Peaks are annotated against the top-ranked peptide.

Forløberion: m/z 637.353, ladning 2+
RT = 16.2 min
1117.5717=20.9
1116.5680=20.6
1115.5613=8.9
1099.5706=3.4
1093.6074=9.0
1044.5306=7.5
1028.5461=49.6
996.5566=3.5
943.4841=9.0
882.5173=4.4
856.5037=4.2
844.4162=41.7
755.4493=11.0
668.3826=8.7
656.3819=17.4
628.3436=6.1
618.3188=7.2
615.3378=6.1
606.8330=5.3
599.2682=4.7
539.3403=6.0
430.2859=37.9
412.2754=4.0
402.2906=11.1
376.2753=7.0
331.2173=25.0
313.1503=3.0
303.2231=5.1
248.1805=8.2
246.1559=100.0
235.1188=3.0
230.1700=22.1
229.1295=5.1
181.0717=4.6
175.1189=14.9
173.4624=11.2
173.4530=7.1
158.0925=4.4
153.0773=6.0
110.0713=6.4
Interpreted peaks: 175.1189: y1 +R, 246.1559: y2 +A, 618.3188: y6, 844.4162: y8 +PE, 943.4841: y9 +V, 331.2173: b1 +[+229.1629]-T, 430.2859: b2 +V, 656.3819: b4 +PE, 755.4493: b5 +V, 856.5037: b6 +T, 1028.5461: b8 +GD, 158.0925: y1-NH3, 229.1295: y2-NH3, 412.2754: b2-H2O, 303.2231: a1, 402.2906: a2, 628.3436: precursor-H2O 2+, 599.2682: int(PEVTGD), 230.1700: tag ion
Top hit: [+229.1629]-TVPEVTGDAR [99%]
Modifications: a TMT 6/10/11-plex tag on the N-terminus
Formula: C51[13C]4H93N14[15N]O19
Calculated monoisotopic mass: 1272.6877 Da
Bond coverage: 7 of 9
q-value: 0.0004
Protein: Putative POM121-like protein 1-like (A6NNC1)
Taxon: Homo sapiens
Observed mass: 1272.691 Da
Order not shown by the fragments: P3-E4, G7-D8

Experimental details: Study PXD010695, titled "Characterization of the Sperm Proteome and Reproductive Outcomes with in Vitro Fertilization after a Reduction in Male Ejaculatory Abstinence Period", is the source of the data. The sample analysed here came from Homo sapiens. Sample details: material: sperm from semen; clinical group: normal. Cleaved with trypsin. The fragmentation method was HCD, and the measurements were made on Orbitrap Fusion.